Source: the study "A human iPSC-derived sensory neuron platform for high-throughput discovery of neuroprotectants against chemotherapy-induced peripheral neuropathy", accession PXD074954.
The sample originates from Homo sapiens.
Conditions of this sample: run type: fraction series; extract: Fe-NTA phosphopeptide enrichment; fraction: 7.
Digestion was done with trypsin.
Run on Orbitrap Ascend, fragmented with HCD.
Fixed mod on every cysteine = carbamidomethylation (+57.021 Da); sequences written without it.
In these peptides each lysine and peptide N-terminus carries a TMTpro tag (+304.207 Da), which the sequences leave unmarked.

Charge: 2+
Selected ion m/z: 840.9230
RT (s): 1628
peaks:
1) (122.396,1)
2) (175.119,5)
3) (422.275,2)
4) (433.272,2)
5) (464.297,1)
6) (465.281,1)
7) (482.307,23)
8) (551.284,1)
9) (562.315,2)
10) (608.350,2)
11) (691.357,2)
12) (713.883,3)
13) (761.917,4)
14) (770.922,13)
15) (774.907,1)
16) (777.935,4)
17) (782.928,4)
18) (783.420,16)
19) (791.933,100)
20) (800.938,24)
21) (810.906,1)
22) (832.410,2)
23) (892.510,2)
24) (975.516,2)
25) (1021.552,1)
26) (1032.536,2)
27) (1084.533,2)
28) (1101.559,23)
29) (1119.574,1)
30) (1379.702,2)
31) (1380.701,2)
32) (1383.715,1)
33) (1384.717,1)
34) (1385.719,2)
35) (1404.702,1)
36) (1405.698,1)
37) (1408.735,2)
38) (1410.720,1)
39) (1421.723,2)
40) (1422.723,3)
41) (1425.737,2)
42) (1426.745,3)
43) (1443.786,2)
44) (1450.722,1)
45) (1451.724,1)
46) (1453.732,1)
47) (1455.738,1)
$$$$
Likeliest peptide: QEEQRGS(ph)PPLR - 99%
PTMs: phosphorylation on S7; Mass error: -0.1 ppm; Intensity explained: 61%; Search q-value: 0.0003; Protein match: Ganglioside-induced differentiation-associated protein 1 (GDAP1, Q8TB36); Protein positions: 5-15; Protein's organism: Homo sapiens; Residues whose order the peaks leave open: Q4-R5, P8-L10
Assignments:
y1: 175.119
b1: 433.272
y4-H2O: 464.297
y4-NH3: 465.281
y4: 482.307
b7-H3PO4²⁺: 551.284
b2: 562.315
y6-H3PO4: 608.350
b3: 691.357
precursor-H3PO4²⁺: 791.933
precursor-NH3²⁺: 832.410
y8-H3PO4: 892.510
b5: 975.516
y9-H3PO4: 1021.552
b6: 1032.536
b7-H3PO4: 1101.559